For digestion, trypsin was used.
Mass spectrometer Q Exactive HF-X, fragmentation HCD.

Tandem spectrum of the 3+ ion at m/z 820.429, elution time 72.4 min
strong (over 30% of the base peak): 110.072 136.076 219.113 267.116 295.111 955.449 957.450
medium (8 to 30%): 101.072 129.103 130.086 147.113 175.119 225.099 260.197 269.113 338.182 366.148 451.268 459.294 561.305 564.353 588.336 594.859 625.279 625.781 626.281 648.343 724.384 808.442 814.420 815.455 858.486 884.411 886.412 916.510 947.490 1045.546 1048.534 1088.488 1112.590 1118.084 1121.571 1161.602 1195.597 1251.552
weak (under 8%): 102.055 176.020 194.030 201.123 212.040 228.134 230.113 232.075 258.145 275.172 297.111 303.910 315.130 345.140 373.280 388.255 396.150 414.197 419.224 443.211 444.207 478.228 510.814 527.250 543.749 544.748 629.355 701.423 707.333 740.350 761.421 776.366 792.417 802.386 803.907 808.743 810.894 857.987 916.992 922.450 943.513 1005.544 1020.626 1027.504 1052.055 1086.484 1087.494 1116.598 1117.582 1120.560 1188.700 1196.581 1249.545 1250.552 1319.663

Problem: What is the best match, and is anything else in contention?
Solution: HSSTDVLLSVTGEQYGRPISGQK
Posterior probability: 90%

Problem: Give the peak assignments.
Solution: y1 +K = 147.113, y2 +Q = 275.172, y4 +SG = 419.224, y6 +PI = 629.355, y9 +YGR = 1005.544, y12 +GEQ = 1319.663, y15^2+ +SVT = 803.907, y17^2+ +LL = 916.992, y21^2+ = 1118.084, y22^2+ +S = 1161.602, b2 +HS = 225.099, b7 = 740.350, y1-18 = 129.103, y1-17 = 130.086, y2-17 = 258.145, y10-17 = 1116.598, b9-18 = 922.450, p-18^3+ = 814.420, immonium Q = 101.072, immonium E = 102.055, immonium H = 110.072, immonium Y = 136.076

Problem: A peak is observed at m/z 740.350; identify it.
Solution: Assignment for m/z 740.350: b7, i.e. the first 7 residues (HSSTDVL), charge 1+.

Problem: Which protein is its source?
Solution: Stromal cell-derived factor 2 (Sdf2, Q9DCT5), residues 152 to 174.

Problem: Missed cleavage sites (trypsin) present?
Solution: Missed sites: 0.